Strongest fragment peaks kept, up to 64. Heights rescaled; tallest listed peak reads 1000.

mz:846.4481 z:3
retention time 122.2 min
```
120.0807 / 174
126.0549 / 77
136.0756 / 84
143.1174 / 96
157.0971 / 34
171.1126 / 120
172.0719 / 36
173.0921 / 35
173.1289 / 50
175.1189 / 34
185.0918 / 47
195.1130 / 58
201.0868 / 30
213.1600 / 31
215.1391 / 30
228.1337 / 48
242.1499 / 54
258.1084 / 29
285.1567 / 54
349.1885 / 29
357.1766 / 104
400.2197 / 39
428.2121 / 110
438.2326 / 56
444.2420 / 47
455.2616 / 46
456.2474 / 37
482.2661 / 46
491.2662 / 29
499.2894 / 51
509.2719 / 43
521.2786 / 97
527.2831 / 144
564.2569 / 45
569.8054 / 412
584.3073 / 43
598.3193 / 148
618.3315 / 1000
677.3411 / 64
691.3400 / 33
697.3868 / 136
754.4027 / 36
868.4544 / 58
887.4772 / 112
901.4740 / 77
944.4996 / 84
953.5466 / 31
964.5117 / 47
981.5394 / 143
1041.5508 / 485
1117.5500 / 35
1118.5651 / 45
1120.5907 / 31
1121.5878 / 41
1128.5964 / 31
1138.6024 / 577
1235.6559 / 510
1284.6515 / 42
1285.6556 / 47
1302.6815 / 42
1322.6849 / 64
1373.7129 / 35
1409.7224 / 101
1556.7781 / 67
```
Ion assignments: y1 +R (175.1189), y4 +QC[Carbamidomethyl]T (564.2569), y5 +L (677.3411), y7 +PI (887.4772), y7++ (444.2420), y8 +G (944.4996), y9 +P (1041.5508), y9++ (521.2786), y10 +P (1138.6024), y10++ (569.8054), y11 +P (1235.6559), y11++ (618.3315), y12 +S (1322.6849), y13 +S (1409.7224), y14 +F (1556.7781), b2 +GL (171.1126), b3 +A (242.1499), b4 +D (357.1766), b5 +A (428.2121), b6 +V (527.2831), b7 +A (598.3193), b8 +V (697.3868), b9 +G (754.4027), b10 +N (868.4544), b11 +I (981.5394), b12 +F (1128.5964), y10-H2O (1120.5907), b6-H2O (509.2719), b11-NH3 (964.5117), b14-H2O (1284.6515), a2 (143.1174), a5 (400.2197), a6 (499.2894), a11 (953.5466), int VG (157.0971), int GN (172.0719), int SP (185.0918), int PP (195.1130), int NI (228.1337), int ADA (258.1084), int GNI (285.1567), int PPPG (349.1885), imm F (120.0807), y10-H2O isotope (1121.5878), b14-H2O isotope (1285.6556)
Possible peptides:
#1 GLADAVAVGNIFSSPPPGPILQC[Carbamidomethyl]TR - 99%
PTMs: carbamidomethylation on C23 | Calculated mass: 2536.3108 Da | Explained intensity: 87% | Bond coverage: 20 of 24 | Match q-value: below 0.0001 | Precursor neutral mass: 2536.322 Da

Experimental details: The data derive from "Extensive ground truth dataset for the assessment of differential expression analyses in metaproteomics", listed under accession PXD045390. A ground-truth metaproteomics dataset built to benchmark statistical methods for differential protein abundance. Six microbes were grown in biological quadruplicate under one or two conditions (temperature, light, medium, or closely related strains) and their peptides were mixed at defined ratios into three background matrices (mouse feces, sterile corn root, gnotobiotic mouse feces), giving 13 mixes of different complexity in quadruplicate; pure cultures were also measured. The enzyme used for digestion was trypsin. MS instrument: Orbitrap Exploris 480 | fragmentation: HCD.